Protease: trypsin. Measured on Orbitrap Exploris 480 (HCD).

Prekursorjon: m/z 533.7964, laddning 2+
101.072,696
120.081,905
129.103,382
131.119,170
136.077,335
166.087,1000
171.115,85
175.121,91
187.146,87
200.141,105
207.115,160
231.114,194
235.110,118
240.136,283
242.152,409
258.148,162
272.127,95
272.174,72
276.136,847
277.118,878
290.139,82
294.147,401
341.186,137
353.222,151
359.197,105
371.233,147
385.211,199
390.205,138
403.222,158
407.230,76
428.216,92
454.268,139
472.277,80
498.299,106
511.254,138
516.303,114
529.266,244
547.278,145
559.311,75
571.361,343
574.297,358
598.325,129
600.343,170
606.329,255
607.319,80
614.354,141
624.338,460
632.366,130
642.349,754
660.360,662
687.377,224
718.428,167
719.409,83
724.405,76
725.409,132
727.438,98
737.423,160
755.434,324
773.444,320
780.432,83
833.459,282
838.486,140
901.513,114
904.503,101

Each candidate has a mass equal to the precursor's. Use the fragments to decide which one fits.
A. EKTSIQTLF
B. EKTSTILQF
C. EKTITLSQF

Candidate B. Matched b and y ion counts: 6 for A, 9 for B and 7 for C.

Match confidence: 99%
Interpreted peaks: 166.087 y1 | 294.147 y2 | 407.230 y3 | 258.148 b2 | 359.197 b3 | 547.278 b5 | 660.360 b6 | 773.444 b7 | 901.513 b8 | 276.136 y2-H2O | 277.118 y2-NH3 | 390.205 y3-NH3 | 240.136 b2-H2O | 341.186 b3-H2O | 428.216 b4-H2O | 529.266 b5-H2O | 642.349 b6-H2O | 755.434 b7-H2O | 632.366 a6 | 242.152 internal LQ | 272.127 internal TST-H2O | 290.139 internal TST | 403.222 internal TSTI | 101.072 immonium Q | 120.081 immonium F